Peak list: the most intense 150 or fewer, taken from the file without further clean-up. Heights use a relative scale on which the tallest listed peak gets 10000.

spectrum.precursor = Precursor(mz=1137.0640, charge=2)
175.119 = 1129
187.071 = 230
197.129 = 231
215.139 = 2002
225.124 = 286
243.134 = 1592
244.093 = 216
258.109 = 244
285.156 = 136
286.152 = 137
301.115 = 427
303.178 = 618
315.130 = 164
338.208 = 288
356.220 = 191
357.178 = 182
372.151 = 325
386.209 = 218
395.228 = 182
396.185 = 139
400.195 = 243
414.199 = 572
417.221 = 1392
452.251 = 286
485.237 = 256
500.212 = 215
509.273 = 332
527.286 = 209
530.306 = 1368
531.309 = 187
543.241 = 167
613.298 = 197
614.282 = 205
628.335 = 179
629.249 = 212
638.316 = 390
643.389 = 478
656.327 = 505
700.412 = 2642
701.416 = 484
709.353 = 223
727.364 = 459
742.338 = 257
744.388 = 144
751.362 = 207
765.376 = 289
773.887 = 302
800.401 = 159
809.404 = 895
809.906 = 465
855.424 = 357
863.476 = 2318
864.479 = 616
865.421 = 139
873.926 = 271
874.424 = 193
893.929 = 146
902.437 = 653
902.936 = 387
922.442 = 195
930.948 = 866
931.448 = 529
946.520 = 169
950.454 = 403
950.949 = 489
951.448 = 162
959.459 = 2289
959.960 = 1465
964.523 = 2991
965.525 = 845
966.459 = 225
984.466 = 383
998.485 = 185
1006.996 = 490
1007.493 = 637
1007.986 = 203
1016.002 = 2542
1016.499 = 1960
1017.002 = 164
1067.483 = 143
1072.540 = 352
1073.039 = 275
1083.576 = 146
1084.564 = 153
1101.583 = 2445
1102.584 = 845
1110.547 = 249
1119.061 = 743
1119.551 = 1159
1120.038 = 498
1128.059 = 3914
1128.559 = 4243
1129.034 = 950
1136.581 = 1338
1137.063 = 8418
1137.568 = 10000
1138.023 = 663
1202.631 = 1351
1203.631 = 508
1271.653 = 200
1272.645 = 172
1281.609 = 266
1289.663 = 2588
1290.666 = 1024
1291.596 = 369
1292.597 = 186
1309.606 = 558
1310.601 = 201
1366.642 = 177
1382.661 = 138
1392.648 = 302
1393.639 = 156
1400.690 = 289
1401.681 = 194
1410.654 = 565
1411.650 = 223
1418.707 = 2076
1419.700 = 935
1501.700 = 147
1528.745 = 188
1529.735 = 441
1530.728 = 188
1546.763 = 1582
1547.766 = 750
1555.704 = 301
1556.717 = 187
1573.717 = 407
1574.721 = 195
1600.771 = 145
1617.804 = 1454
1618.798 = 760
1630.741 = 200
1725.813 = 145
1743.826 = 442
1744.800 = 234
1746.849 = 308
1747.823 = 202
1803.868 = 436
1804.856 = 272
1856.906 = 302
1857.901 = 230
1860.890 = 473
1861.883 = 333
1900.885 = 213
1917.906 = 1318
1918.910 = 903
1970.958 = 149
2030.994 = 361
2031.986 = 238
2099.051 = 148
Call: not identified
Measured neutral mass: 2272.113 Da

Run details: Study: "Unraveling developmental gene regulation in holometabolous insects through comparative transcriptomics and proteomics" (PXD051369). Sample: Bombyx mori. Recorded for this sample: material: whole animal; time: pupa, day 3 post-pupation; stage: pupa. Digestion was done with trypsin. Instrument: Orbitrap Exploris 480 (fragmentation by HCD).